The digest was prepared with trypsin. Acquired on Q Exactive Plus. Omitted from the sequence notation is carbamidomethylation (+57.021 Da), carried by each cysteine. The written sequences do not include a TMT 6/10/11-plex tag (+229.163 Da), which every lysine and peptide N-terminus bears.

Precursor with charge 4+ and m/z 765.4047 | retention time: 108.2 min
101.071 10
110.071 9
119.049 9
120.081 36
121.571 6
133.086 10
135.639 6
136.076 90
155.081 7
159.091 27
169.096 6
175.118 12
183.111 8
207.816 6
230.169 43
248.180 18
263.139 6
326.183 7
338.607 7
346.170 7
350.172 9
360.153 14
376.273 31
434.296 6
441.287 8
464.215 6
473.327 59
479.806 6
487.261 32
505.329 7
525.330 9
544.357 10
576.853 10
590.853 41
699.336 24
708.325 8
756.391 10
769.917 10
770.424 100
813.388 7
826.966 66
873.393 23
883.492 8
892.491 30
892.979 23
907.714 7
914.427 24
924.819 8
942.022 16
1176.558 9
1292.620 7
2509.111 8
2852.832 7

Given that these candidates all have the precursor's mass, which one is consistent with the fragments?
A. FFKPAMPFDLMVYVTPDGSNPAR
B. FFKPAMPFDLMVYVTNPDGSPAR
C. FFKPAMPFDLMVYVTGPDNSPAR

FFKPAMPFDLMVYVTNPDGSPAR, candidate B. Matching b and y ions: 11 for A, 14 for B and 11 for C.

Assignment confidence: almost certain
Peak identities: imm. F = 120.081, imm. Y = 136.076, internal PA = 169.096, y1 = 175.118, whole tag = 230.169, internal VY = 263.139, y3-NH3 = 326.183, y7 2+ = 350.172, internal PFD = 360.153, b3 2+ = 441.287, y5 = 487.261, internal FK = 505.329, b5 2+ = 525.330, b6 2+ = 590.853, y7 = 699.336, b9 2+ = 770.424, y8 = 813.388, b10 2+ = 826.966, b11-H2O 2+ = 883.492, b11 2+ = 892.491, y9 = 914.427, b12 2+ = 942.022, y11 = 1176.558